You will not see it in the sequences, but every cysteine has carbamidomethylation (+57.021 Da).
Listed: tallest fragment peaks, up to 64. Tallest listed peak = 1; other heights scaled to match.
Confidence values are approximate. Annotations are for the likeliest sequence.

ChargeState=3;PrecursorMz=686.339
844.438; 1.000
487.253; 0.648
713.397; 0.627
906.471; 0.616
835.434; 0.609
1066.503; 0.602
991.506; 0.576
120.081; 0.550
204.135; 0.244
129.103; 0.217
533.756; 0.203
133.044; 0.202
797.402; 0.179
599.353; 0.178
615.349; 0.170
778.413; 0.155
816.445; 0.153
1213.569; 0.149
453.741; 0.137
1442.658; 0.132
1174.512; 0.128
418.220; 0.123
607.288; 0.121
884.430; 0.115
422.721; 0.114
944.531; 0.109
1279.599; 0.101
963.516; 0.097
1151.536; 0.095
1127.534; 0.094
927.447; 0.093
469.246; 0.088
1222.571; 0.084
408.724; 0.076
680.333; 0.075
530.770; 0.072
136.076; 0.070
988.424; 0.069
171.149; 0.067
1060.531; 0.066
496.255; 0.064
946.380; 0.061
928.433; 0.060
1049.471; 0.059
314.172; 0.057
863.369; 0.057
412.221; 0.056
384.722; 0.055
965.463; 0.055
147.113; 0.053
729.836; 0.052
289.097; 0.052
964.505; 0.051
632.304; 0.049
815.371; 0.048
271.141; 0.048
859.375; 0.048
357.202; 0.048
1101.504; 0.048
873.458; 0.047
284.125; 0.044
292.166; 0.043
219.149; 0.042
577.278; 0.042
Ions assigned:
147.113	y1 +K
204.135	y2 +G
487.253	y5 +PGE
615.349	y6 +K
778.413	y7 +Y
835.434	y8 +G
418.220	y8++
906.471	y9 +A
453.741	y9++
1066.503	y10 +C
533.756	y10++
1213.569	y11 +F
607.288	y11++
729.836	y13++ +NM
599.353	b5
713.397	b6 +N
357.202	b6++
844.438	b7 +M
422.721	b7++
991.506	b8 +F
496.255	b8++
1151.536	b9 +C
1222.571	b10 +A
1279.599	b11 +G
1442.658	b12 +Y
927.447	b16++
129.103	y1-H2O
469.246	y5-H2O
1049.471	y10-NH3
816.445	a7
963.516	a8
680.333	precursor-H2O+++
284.125	int. PGE
289.097	int. CAG
292.166	int. YK
412.221	int. KPGE
120.081	Imm-F
133.044	Imm-C(cam)
136.076	Imm-Y
Suggested sequence: IRITDNMFCAGYKPGEGK (firm, 99%)
Calculated mass: 2055.9870 Da
Intensity explained: 83%
Bonds covered: 11 of 17
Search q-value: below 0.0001

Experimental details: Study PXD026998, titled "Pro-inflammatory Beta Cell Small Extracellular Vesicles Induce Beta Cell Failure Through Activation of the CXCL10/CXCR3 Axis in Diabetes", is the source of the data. The sample derives from Mus musculus. The sample: strain: MIN6; material: small extracellular vesicles from beta cells; treatment: pro-inflammatory cytokines. Digestion was done with trypsin. Recorded with HCD fragmentation (instrument: Orbitrap Fusion Lumos).